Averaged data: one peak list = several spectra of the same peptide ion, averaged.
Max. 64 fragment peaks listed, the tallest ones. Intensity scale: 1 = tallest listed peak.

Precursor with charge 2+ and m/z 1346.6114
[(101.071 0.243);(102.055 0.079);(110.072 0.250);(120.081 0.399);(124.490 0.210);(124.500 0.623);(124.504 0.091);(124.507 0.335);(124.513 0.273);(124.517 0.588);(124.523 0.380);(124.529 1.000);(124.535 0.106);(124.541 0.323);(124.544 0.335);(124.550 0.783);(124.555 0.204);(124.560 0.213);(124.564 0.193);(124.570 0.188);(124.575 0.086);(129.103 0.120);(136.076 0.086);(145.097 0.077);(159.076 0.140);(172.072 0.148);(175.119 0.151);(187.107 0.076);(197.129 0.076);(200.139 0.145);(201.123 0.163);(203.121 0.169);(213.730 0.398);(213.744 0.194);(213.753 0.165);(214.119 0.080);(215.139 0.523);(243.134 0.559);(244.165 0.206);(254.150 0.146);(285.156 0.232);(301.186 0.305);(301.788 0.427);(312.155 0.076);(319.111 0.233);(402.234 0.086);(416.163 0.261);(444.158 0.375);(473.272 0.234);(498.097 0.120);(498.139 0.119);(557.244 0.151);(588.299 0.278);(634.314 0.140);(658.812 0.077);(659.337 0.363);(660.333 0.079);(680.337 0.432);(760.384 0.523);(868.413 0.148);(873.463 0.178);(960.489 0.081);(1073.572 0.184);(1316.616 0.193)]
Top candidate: IELSSAQQT[Phospho]DVNLPY[Phospho]ITADATGPK, probability 0.25; alternatively IELS[Phospho]SAQQT[Phospho]DVNLPYITADATGPK, probability 0.20; alternatively IELSS[Phospho]AQQT[Phospho]DVNLPYITADATGPK, probability 0.15; alternatively IELS[Phospho]S[Phospho]AQQTDVNLPYITADATGPK, probability 0.10; alternatively another sequence or form, probability 0.30
Assigned peaks for the leading candidate:
[(101.071 0.243) <immonium Q>;(102.055 0.079) <immonium E>;(110.072 0.250) <?>;(120.081 0.399) <?>;(124.490 0.210) <?>;(124.500 0.623) <?>;(124.504 0.091) <?>;(124.507 0.335) <?>;(124.513 0.273) <?>;(124.517 0.588) <?>;(124.523 0.380) <?>;(124.529 1.000) <?>;(124.535 0.106) <?>;(124.541 0.323) <?>;(124.544 0.335) <?>;(124.550 0.783) <?>;(124.555 0.204) <?>;(124.560 0.213) <?>;(124.564 0.193) <?>;(124.570 0.188) <?>;(124.575 0.086) <?>;(129.103 0.120) <y1-18>;(136.076 0.086) <immonium Y>;(145.097 0.077) <?>;(159.076 0.140) <?>;(172.072 0.148) <?>;(175.119 0.151) <?>;(187.107 0.076) <?>;(197.129 0.076) <?>;(200.139 0.145) <?>;(201.123 0.163) <?>;(203.121 0.169) <?>;(213.730 0.398) <?>;(213.744 0.194) <?>;(213.753 0.165) <?>;(214.119 0.080) <?>;(215.139 0.523) <a2>;(243.134 0.559) <b2>;(244.165 0.206) <y2>;(254.150 0.146) <?>;(285.156 0.232) <?>;(301.186 0.305) <y3>;(301.788 0.427) <?>;(312.155 0.076) <?>;(319.111 0.233) <?>;(402.234 0.086) <y4>;(416.163 0.261) <?>;(444.158 0.375) <?>;(473.272 0.234) <y5>;(498.097 0.120) <?>;(498.139 0.119) <?>;(557.244 0.151) <?>;(588.299 0.278) <y6>;(634.314 0.140) <?>;(658.812 0.077) <?>;(659.337 0.363) <y7>;(660.333 0.079) <y7 isotope>;(680.337 0.432) <?>;(760.384 0.523) <y8>;(868.413 0.148) <?>;(873.463 0.178) <y9>;(960.489 0.081) <?>;(1073.572 0.184) <?>;(1316.616 0.193) <?>]

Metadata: Source organism: Escherichia coli. MS/MS fragmentation: HCD.